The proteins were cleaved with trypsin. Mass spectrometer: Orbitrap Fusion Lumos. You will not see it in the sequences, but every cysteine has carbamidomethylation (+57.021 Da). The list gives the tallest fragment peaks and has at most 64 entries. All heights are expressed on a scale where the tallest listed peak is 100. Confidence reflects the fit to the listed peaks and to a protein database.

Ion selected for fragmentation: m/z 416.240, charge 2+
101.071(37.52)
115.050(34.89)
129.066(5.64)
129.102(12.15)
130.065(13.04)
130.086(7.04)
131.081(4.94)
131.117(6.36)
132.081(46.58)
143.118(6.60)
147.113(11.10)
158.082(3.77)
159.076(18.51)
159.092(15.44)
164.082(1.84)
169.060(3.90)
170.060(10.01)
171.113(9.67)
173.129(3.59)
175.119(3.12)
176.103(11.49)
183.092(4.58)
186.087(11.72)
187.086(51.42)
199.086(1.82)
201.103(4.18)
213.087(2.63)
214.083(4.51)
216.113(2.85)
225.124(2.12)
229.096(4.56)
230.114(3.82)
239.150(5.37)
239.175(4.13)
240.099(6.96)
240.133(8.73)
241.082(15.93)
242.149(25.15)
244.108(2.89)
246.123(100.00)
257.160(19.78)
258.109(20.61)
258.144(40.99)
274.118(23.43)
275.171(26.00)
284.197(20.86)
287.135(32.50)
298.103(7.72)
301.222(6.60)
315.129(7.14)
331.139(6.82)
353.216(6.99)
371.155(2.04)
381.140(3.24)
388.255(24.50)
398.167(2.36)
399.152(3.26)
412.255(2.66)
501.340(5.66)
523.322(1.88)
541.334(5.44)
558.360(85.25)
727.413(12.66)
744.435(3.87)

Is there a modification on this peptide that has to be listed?
No, none.

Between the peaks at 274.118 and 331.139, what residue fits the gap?
The spacing comes out at 57.021. That corresponds to glycine (G), residue mass 57.021.

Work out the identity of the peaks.
imm Q at 101.071 | y1-H2O+ at 129.102 | y1-NH3+ at 130.086 | internal-GL-CO at 143.118 | y1+ at 147.113 | imm W at 159.092 | internal-GL at 171.113 | internal-WG-CO at 216.113 | internal-LQ at 242.149 | internal-WG at 244.108 | a2+ at 246.123 | y2-H2O+ at 257.160 | y2-NH3+ at 258.144 | b2+ at 274.118 | y2+ at 275.171 | internal-GLL at 284.197 | b3+ at 331.139 | y3+ at 388.255 | internal-GLLQ at 412.255 | y4+ at 501.340 | y5-NH3+ at 541.334 | y5+ at 558.360 | y6-NH3+ at 727.413 | y6+ at 744.435

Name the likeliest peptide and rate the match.
SWGLLQK
Confidence: 0.99
Not ruled out: n/a

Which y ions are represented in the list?
y1, y2, y3, y4, y5 and y6.

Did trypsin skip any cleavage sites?
Missed cleavages: none.

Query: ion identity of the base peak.
The identity of the m/z 246.123 peak is a2+: the first 2 residues (SW), charge 1+, minus CO.

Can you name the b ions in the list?
b2 and b3.